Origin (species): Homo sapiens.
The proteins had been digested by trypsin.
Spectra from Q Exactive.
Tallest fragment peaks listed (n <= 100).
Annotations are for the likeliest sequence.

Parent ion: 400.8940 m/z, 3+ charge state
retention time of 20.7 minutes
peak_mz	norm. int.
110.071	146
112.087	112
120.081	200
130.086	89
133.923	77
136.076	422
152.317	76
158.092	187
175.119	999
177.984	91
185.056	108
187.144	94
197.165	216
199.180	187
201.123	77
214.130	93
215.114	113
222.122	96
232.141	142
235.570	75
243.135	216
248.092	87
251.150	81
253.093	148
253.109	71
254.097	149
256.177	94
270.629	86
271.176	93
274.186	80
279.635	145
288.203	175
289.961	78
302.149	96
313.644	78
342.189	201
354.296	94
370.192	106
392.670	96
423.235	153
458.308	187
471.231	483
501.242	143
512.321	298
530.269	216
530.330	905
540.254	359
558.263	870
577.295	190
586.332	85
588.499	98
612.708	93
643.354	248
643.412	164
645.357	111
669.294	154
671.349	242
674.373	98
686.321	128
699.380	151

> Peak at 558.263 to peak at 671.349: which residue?
gap=113.086; residue=leucine or isoleucine (L/I); residue mass=113.084

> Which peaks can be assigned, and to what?
175.119 → y1
288.203 → y2
530.330 → y4
643.412 → y5
214.130 → b1
342.189 → b2
471.231 → b3
558.263 → b4
279.635 → b4^2
671.349 → b5
158.092 → y1-NH3
271.176 → y2-NH3
512.321 → y4-H2O
540.254 → b4-H2O
270.629 → b4-H2O^2
530.269 → a4
643.354 → a5
201.123 → SL internal
243.135 → LE internal
112.087 → R-NH3 immonium

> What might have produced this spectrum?
[Carbamidomethyl]-RQESLELIR (90%)

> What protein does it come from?
Complement C3 (C3, Q2UVX4, Bos taurus), residues 1041 to 1049.